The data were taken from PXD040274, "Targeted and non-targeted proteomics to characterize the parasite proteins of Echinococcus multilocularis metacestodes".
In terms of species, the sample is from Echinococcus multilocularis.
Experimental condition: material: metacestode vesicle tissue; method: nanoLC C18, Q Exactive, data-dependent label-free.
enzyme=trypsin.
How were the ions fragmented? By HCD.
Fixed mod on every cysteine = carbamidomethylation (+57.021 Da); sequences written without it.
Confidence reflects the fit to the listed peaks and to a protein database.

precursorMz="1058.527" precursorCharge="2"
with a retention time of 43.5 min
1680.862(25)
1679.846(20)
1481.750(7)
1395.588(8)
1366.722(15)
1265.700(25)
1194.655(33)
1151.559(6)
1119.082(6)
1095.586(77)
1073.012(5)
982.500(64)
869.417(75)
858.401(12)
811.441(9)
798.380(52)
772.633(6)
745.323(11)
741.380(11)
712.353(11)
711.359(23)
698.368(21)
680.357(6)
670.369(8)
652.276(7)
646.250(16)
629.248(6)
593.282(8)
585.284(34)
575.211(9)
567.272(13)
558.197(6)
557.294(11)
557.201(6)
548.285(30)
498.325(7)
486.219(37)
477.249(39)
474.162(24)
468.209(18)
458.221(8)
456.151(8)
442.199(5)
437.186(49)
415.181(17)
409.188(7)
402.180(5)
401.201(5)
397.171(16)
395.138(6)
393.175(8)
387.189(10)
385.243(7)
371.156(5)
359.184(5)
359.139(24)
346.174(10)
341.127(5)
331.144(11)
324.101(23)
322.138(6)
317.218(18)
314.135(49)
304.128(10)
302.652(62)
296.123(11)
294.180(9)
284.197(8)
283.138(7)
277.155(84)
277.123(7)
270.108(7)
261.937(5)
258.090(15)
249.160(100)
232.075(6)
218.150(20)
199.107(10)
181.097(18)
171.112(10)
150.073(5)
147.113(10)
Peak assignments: 147.113 (y1+ +K), 218.150 (y2+ +A), 317.218 (y3+ +V), 477.249 (y4+ +C), 548.285 (y5+ +A), 798.380 (y7+ +SY), 869.417 (y8+ +A), 982.500 (y9+ +L), 1095.586 (y10+ +L), 1194.655 (y11+ +V), 1265.700 (y12+ +A), 1481.750 (y14+ +DT), 741.380 (y14++), 277.155 (b2+ +IY), 437.186 (b3+ +C), 249.160 (a2+), 409.188 (a3+), 171.112 (int(AV)), 181.097 (int(PT-H2O)), 199.107 (int(PT)), 232.075 (int(AC)), 258.090 (int(CP)), 284.197 (int(AVL)), 296.123 (int(PTD-H2O)), 304.128 (int(ASY-H2O)), 314.135 (int(PTD)), 322.138 (int(ASY)), 324.101 (int(YC)), 331.144 (int(ACV)), 341.127 (int(CPT-H2O)), 359.139 (int(CPT)), 385.243 (int(TAVL)), 387.189 (int(DTAV)), 393.175 (int(ASYA)), 395.138 (int(YAC)), 402.180 (int(ACVA)), 415.181 (int(PTDT)), 474.162 (int(CPTD)), 486.219 (int(PTDTA)), 585.284 (int(PTDTAV))
Sequence: IYCPTDTAVLLASYACVAK
Confidence: confident, 99%
Close rivals: none
PTMs: only the fixed ones; Elemental formula: C94H150N22O29S2; Share of listed intensity explained: 70%; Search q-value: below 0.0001; Measured neutral mass: 2115.039 Da; Stretches of unproven order: I1-Y2, P4-T5, D6-T7, S13-Y14